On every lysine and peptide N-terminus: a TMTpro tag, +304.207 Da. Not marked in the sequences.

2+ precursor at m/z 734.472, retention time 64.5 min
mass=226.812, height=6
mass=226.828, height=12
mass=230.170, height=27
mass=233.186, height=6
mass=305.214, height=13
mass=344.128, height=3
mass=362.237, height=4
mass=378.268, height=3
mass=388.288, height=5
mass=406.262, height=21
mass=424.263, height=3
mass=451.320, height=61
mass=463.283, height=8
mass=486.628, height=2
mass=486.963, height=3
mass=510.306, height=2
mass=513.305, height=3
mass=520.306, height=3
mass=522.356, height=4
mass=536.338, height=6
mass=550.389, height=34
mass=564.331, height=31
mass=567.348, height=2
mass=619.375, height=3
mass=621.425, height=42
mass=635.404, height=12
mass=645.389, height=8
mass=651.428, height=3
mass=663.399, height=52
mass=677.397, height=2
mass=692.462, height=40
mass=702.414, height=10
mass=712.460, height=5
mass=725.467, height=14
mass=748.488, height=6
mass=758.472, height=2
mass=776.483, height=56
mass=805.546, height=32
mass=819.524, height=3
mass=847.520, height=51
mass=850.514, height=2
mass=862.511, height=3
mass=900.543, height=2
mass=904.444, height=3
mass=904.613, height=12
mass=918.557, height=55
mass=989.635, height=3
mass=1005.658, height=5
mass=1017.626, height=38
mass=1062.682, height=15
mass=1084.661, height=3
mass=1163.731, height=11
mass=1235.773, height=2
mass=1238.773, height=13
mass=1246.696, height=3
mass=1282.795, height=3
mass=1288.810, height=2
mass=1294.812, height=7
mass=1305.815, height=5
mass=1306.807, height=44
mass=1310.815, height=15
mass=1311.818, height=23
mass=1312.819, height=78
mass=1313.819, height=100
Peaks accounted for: 305.214 (cleaved tag), 378.268 (a1), 406.262 (b1), 451.320 (y1), 463.283 (b2), 536.338 (a3), 550.389 (y2), 564.331 (b3), 621.425 (y3), 635.404 (a4), 645.389 (b4-18), 663.399 (b4), 692.462 (y4), 725.467 (precursor-18(2+)), 748.488 (a5), 758.472 (b5-18), 776.483 (b5), 805.546 (y5), 819.524 (a6), 847.520 (b6), 900.543 (b7-18), 904.613 (y6), 918.557 (b7), 989.635 (a8), 1005.658 (y7), 1017.626 (b8), 1062.682 (y8)
First choice: TGTVLAAVK (firm)
Elemental formula: C54[13C]14H120N12[15N]4O18
Calculated monoisotopic mass: 1466.9318 Da
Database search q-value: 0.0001
Neutral mass: 1466.929 Da
Residues the ladder does not order: none

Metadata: Proteins were subjected to digestion with trypsin. MS used: Orbitrap Fusion Lumos.